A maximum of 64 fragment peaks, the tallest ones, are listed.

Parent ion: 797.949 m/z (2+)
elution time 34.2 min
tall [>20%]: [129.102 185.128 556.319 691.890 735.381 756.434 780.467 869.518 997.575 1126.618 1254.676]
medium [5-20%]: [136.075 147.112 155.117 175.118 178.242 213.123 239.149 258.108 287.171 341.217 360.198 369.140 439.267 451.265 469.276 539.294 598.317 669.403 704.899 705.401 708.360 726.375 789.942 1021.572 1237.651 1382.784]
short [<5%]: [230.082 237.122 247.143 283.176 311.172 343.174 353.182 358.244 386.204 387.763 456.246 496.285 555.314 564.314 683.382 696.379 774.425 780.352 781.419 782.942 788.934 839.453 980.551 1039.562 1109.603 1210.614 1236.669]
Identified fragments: 175.12 (y(1) +R) | 360.20 (y(3) +NA) | 556.32 (y(5) +PV) | 669.40 (y(6) +I) | 756.43 (y(7) +S) | 869.52 (y(8) +L) | 997.58 (y(9) +Q) | 1126.62 (y(10) +E) | 1254.68 (y(11) +Q) | 691.89 (y(12)(2+) +K) | 213.12 (b(2) +[Delta:H(2)C(2)]-SV) | 341.22 (b(3) +K) | 469.28 (b(4) +Q) | 598.32 (b(5) +E) | 726.38 (b(6) +Q) | 839.45 (b(7) +L) | 343.17 (y(3)-NH3) | 539.29 (y(5)-NH3) | 980.55 (y(9)-NH3) | 1236.67 (y(11)-H2O) | 1237.65 (y(11)-NH3) | 683.38 (y(12)-NH3(2+)) | 451.27 (b(4)-H2O) | 708.36 (b(6)-H2O) | 1021.57 (b(9)-H2O) | 185.13 (a(2)) | 788.93 (precursor-H2O(2+)) | 258.11 (internal QE) | 311.17 (internal PVN) | 386.20 (internal KQE)
Ranked matches:
#1 [Delta:H(2)C(2)]-SVKQEQLSIPVNAR - moderate
#2 [Delta:H(2)C(2)]-SVKQEQISIPVNAR - very weak
The sequence fits with Ile and with Leu.
Measured neutral mass: 1593.883 Da

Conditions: This sample is of Prevotella intermedia ATCC 25611 = DSM 20706 origin. Sample conditions: strain: ATCC 25611; medium: brain-heart infusion and tryptic soy broth with hemin, vitamin K and cysteine; time: 24 h growth. Proteins were digested with trypsin. Mass spectrometer: Orbitrap Fusion Lumos.